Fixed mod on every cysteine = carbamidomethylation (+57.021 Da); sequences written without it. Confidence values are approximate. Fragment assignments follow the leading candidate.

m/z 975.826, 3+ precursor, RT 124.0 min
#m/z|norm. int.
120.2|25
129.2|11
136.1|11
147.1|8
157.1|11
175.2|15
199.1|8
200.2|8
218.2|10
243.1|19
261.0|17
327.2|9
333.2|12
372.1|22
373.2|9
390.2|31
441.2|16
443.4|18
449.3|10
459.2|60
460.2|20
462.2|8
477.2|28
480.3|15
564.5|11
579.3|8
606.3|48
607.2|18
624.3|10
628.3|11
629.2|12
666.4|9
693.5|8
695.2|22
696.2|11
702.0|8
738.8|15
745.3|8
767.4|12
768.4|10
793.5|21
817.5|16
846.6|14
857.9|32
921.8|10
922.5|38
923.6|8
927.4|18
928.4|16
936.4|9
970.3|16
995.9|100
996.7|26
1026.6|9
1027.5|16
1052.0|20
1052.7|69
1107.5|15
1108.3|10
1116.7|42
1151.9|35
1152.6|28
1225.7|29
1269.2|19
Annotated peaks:
y1 +R	175.2
y6	628.3
y8^2+ +TR	443.4
y10^2+ +IE	564.5
y15^2+	857.9
y16^2+ +E	921.8
y17^2+ +F	995.9
y18^2+ +L	1052.0
y18^3+	702.0
y20^2+ +AQ	1151.9
b2 +(+27.99)-MT	261.0
b3 +E	390.2
b4 +S	477.2
b5 +F	624.3
b6 +A	695.2
b8 +QL	936.4
y1-H2O	157.1
y7-NH3	767.4
b2-H2O	243.1
b3-H2O	372.1
b4-H2O	459.2
b5-H2O	606.3
imm F	120.2
b4-H2O iso1	460.2
b5-H2O iso1	607.2
b6 iso1	696.2
Sequences that fit: {"(+27.99)-MTESFAQLFEESLKEIETRPGSIVR": "good, 90%"}
Modified residues: formylation on the N-terminus | Theoretical neutral mass: 2924.4590 Da | Order not fixed by the main ion series: M1-T2, E11-E15, I16-E17, T18-R19, P20-V24

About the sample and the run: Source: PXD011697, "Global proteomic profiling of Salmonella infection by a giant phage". The specimen is from Salmonella phage SPN3US. Conditions of this sample: material: cells; medium: M9CA medium with glucose. For digestion, trypsin was used. For these measurements the instrument was Orbitrap Fusion Lumos. Low-resolution MS/MS; allow 0.5 m/z on fragment masses.